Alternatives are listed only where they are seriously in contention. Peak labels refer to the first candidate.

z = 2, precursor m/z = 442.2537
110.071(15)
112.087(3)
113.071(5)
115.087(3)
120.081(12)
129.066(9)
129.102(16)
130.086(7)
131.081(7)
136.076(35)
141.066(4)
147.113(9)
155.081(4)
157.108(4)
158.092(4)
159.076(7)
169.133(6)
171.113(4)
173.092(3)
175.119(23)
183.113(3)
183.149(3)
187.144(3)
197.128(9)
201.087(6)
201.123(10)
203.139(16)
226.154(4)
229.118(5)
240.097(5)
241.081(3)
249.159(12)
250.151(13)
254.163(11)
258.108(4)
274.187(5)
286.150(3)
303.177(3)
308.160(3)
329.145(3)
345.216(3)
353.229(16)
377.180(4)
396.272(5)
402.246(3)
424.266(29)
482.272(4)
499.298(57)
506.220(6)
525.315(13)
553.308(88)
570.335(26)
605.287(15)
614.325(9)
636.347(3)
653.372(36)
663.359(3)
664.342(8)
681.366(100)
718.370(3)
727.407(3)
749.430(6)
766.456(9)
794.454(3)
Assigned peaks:
203.139  y2+ +LA
254.163  b2+ +RP
353.229  b3+ +V
424.266  b4+ +A
553.308  b5+ +E
681.366  b6+ +Q
794.454  b7+ +L
663.359  b6-H2O+
664.342  b6-NH3+
396.272  a4+
525.315  a5+
653.372  a6+
766.456  a7+
329.145  internal AEQ
112.087  imm(R-NH3)
Leading candidate: RPVAEQLA
Match confidence: 0.99
Other candidates: nothing close
Molecular formula: C38H66N12O12; Monoisotopic mass: 882.4923 Da; Precursor mass error: +0.6 ppm; Bond coverage: 6 of 7; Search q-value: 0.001; Measured neutral mass: 882.493 Da; Specificity: one end was not made by the enzyme; Order not shown by the fragments: R1-P2

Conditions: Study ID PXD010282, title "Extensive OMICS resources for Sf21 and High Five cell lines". Species listed for the study: Spodoptera frugiperda and Trichoplusia ni. Sample details: strain: Sf21; material: cells; extract: tryptic peptides, high pH reversed-phase prefractionated; method: MaxQuant Andromeda peak list, HCD FTMS. Digestion of the proteins employed trypsin. Multiply charged fragments may be listed at their singly charged m/z, since the data were charge-deconvoluted.